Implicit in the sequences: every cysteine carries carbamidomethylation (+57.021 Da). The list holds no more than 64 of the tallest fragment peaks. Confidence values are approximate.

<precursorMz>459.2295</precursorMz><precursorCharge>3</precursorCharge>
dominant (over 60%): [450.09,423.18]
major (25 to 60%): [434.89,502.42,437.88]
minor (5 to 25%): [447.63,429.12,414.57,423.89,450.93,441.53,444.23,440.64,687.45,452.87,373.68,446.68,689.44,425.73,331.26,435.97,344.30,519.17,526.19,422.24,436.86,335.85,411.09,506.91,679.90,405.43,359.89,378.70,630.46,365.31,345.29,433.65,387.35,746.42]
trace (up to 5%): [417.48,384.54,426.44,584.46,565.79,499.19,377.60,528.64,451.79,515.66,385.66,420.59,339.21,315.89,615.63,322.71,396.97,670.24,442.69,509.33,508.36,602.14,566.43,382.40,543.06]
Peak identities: 339.21 [y3+ +EGK[Label:13C(6)]]; 502.42 [y4+ +Y]; 630.46 [y5+ +Q]; 687.45 [y6+ +G]; 344.30 [y6++]; 425.73 [y7++ +Y]; 526.19 [b4+]; 689.44 [b5+ +Y]; 746.42 [b6+ +G]; 373.68 [b6++]; 437.88 [b7++ +Q]
Sequence: QHLFYGQYEGK[Label:13C(6)]
Match confidence: high
Modifications: a heavy SILAC label on K11
Chemical formula: C58[13C]6H88N16O18
Precursor error: +0.2 ppm
Backbone bonds with an ion: 5 of 10
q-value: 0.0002

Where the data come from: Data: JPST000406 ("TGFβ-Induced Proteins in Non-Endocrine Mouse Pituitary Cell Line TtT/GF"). The sample comes from Mus musculus. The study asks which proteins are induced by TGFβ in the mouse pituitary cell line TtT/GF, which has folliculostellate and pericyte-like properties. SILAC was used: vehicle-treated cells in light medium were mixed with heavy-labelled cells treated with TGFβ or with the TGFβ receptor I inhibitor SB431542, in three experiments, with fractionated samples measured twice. Sample conditions: strain: TtT/GF; material: cultured cells; silac mix: vehicle (light) and TGFβ (heavy); fraction: fraction 14. The proteins were cleaved with trypsin. Acquired on LTQ Orbitrap. MS2 resolution: low (0.5 m/z tolerance).